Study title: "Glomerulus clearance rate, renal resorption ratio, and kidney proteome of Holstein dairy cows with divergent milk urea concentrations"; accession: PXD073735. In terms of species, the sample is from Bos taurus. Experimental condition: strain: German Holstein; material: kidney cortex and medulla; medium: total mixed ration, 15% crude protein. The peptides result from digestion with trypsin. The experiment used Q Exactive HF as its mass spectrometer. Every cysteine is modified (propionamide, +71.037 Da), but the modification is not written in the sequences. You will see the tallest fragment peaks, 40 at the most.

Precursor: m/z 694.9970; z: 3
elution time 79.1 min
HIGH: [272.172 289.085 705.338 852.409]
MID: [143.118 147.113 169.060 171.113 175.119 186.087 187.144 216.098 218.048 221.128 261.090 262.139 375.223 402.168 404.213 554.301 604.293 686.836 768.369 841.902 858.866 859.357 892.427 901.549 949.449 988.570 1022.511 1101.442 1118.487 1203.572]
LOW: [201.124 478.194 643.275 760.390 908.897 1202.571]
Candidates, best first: none found